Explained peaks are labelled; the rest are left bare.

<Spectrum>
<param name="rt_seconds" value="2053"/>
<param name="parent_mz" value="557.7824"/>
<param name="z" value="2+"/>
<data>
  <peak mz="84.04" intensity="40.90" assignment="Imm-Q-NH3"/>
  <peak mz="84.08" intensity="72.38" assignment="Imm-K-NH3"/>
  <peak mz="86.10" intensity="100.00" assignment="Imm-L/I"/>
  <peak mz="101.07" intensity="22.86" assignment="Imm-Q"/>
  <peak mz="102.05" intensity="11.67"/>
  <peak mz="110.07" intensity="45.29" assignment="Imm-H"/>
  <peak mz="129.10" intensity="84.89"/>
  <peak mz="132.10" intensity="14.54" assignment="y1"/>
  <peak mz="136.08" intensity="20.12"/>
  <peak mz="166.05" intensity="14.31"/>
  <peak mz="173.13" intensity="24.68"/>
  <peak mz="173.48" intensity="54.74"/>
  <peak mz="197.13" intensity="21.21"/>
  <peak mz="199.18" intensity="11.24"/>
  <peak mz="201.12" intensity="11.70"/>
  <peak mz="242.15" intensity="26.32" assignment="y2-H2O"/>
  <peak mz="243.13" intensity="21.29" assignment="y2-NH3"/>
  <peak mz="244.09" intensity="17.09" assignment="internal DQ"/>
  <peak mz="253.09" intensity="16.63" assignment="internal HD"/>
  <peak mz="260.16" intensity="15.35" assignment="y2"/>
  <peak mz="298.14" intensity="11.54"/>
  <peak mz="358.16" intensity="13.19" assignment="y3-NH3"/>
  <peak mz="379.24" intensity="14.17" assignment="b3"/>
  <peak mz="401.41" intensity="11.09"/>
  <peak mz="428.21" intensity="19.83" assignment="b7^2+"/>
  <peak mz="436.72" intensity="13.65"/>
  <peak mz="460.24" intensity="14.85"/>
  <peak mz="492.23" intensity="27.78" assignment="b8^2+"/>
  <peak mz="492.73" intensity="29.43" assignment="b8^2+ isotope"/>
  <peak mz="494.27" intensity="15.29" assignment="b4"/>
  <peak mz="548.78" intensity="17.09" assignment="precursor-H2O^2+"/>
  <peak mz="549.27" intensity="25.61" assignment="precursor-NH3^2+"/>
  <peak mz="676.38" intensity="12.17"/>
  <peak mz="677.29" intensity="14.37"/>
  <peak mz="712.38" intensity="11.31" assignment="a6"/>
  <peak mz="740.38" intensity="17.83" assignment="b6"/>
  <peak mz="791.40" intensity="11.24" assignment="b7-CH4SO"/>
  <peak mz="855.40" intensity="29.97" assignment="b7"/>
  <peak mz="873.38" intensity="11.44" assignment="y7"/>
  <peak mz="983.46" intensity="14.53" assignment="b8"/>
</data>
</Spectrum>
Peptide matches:
* KLHDM(ox)VDQL	99%
Modified residues: oxidation on M5; Elemental formula: C47H79N13O16S; Precursor error: +1.3 ppm; Explained intensity: 66%; Cleavages seen: 6 of 8; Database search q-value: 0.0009; Source protein: NBAS subunit of NRZ tethering complex (NBAS, A2RRP1); Position in protein: 1032-1040; Species: Homo sapiens

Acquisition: The sample was sourced from Homo sapiens. Sample conditions: run type: fraction series; strain: SK-N-MC expressing HLA-A*02:01; material: cells; health: Ewing sarcoma; treatment: interferon gamma; dose: 100 IU/mL; time: 24 h; extract: HLA class I peptides (bb7.2 immunoprecipitation); fraction: 9. Undigested sample; no protease applied. Measured on Orbitrap Fusion (HCD).